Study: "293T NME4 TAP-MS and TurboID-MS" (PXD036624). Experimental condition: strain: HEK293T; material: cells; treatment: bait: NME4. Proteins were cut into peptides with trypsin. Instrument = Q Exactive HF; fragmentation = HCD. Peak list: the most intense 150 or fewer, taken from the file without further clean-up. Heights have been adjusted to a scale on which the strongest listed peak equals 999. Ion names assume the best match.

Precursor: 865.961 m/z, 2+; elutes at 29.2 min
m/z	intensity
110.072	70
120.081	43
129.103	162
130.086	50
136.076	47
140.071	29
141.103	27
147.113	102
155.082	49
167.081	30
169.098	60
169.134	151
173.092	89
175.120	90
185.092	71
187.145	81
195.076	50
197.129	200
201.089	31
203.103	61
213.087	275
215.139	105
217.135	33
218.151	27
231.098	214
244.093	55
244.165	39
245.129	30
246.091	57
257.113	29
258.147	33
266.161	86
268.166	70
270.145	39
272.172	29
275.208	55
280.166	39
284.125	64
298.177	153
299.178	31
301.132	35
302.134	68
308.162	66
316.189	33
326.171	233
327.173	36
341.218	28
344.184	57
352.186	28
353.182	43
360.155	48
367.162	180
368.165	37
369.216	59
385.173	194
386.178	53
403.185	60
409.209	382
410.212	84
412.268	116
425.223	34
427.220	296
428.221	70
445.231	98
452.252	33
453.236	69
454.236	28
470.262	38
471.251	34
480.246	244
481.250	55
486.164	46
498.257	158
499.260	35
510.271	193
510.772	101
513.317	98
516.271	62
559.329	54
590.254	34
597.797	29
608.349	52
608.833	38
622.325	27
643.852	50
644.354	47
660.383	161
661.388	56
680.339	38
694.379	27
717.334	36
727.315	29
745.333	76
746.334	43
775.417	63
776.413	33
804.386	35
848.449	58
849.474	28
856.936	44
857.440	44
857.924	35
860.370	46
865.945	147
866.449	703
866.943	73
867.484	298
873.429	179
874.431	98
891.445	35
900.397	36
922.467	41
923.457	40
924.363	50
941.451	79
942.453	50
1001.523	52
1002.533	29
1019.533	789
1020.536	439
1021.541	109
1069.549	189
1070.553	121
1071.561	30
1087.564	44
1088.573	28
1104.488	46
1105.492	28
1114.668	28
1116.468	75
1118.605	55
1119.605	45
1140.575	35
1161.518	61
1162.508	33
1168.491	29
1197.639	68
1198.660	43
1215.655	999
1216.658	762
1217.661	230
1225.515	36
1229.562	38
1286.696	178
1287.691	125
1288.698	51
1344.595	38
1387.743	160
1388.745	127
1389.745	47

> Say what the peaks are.
147.113 -> y1 | 275.208 -> y2 | 412.268 -> y3 | 513.317 -> y4 | 660.383 -> y5 | 775.417 -> y6 | 1019.533 -> y8 | 510.271 -> y8++ | 1118.605 -> y9 | 1215.655 -> y10 | 1286.696 -> y11 | 643.852 -> y11++ | 1387.743 -> y12 | 694.379 -> y12++ | 231.098 -> b2 | 344.184 -> b3 | 445.231 -> b4 | 516.271 -> b5 | 129.103 -> y1-H2O | 130.086 -> y1-NH3 | 453.236 -> y7-NH3++ | 1001.523 -> y8-H2O | 1197.639 -> y10-H2O | 213.087 -> b2-H2O | 326.171 -> b3-H2O | 427.220 -> b4-H2O | 498.257 -> b5-H2O | 203.103 -> a2 | 316.189 -> a3 | 141.103 -> int(AP-CO) | 155.082 -> int(TA-H2O) | 169.098 -> int(AP) | 169.134 -> int(PV-CO) | 173.092 -> int(TA) | 187.145 -> int(TI-CO) | 197.129 -> int(PV) | 215.139 -> int(TI) | 217.135 -> int(PF-CO) | 245.129 -> int(PF) | 266.161 -> int(HK) | 268.166 -> int(APV) | 270.145 -> int(TAP) | 360.155 -> int(PFD) | 369.216 -> int(TAPV) | 745.333 -> int(PFDFTH) | 110.072 -> imm. H | 120.081 -> imm. F | 327.173 -> b3-H2O isotope | 428.221 -> b4-H2O isotope | 499.260 -> b5-H2O isotope | 510.772 -> y8++ isotope | 644.354 -> y11++ isotope | 661.388 -> y5 isotope | 746.334 -> int(PFDFTH) isotope | 776.413 -> y6 isotope | 1002.533 -> y8-H2O isotope | 1020.536 -> y8 isotope | 1021.541 -> y8 2nd isotope | 1119.605 -> y9 isotope | 1216.658 -> y10 isotope | 1217.661 -> y10 2nd isotope | 1287.691 -> y11 isotope | 1288.698 -> y11 2nd isotope | 1388.745 -> y12 isotope | 1389.745 -> y12 2nd isotope

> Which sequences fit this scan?
ETITAPVPFDFTHKK, 0.99

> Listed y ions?
y1, y2, y3, y4, y5, y6, y8, y9, y10, y11 and y12.

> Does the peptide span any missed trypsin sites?
Total missed: 1 (after K14).